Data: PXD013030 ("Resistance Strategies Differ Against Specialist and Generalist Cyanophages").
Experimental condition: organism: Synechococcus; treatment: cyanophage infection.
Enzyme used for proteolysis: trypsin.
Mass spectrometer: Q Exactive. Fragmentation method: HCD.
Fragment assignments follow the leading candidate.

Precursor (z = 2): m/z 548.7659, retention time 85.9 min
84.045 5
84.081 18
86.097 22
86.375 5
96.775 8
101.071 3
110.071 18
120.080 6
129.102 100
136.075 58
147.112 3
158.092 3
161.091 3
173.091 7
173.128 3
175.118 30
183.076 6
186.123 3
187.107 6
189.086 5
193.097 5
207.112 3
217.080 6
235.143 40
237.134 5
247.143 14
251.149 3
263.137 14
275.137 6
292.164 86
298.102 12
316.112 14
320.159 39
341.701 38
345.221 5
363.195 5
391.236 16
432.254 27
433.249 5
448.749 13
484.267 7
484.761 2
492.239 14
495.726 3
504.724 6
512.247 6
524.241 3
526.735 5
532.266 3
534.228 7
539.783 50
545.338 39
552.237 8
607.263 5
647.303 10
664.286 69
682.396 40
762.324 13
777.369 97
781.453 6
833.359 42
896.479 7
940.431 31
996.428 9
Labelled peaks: y1 175.12 | y3 363.20 | y4 492.24 | y5 607.26 | y6 664.29 | y7 777.37 | y8 940.43 | b2 320.16 | y1-NH3 158.09 | a1 129.10 | a2 292.16 | int TS-CO 161.09 | int TS 189.09 | imm. E-H2O 84.05 | imm. L/I 86.10 | imm. Y 136.08
Best match: [Carbamidomethyl]-VYLGDETSR, more likely than not